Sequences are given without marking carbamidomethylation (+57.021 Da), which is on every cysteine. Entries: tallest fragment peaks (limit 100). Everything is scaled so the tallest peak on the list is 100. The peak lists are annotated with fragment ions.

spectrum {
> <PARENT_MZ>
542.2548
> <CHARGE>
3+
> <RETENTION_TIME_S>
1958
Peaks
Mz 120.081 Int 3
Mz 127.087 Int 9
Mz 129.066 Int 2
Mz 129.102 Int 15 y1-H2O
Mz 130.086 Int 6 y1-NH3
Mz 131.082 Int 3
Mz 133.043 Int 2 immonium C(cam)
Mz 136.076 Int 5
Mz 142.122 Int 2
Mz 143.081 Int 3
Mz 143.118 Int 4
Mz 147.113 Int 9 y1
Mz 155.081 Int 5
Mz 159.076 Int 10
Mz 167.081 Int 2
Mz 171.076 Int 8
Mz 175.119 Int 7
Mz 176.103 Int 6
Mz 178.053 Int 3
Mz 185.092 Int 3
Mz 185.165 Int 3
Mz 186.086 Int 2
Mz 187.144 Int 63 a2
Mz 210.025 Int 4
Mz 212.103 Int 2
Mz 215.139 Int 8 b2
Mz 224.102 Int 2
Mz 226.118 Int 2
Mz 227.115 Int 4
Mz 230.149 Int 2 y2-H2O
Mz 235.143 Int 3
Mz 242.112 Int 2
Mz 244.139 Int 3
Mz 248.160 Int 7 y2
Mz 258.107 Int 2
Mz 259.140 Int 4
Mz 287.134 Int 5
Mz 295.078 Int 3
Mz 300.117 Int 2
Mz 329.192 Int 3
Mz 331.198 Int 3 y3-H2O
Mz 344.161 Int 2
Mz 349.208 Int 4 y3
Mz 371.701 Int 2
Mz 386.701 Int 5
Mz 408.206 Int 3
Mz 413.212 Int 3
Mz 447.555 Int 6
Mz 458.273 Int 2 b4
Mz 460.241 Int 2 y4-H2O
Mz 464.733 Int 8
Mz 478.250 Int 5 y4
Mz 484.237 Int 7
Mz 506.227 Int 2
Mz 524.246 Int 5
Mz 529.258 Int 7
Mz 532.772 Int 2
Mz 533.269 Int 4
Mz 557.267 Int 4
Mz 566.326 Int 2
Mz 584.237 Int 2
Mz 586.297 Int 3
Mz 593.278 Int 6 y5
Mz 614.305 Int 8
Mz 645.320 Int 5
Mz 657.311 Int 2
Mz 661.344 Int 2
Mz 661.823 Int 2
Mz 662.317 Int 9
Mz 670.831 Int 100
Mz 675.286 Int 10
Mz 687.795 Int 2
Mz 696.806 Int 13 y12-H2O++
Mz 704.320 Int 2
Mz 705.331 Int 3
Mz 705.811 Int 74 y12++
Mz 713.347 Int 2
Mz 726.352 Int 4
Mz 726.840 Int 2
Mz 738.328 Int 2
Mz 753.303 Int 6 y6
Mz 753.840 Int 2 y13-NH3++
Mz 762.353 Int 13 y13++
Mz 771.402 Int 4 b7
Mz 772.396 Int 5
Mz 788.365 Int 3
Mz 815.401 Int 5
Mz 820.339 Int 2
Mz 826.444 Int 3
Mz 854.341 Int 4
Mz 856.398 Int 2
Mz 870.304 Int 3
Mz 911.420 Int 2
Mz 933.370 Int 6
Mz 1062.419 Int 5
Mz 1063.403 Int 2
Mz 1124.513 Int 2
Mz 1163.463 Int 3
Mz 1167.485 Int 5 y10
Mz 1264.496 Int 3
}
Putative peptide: TLSRPSETCN[Deamidated]ETTK
ID confidence: 99%
Formula: C64H109N19O28S
Theoretical neutral mass: 1623.7410 Da
Mass error: +1.0 ppm
Backbone bonds with an ion: 10 of 13
Protein match: Peptidyl-prolyl cis-trans isomerase FKBP10 (FKBP10, Q96AY3)
Protein positions: 384-397

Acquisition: This one is from Homo sapiens. Experimental condition: material: lung tissue; clinical group: lung adenocarcinoma tumor; method: nanoLC-MS/MS, Q Exactive Plus, data-dependent, label-free. The digest was prepared with trypsin. Ion dissociation was performed by HCD.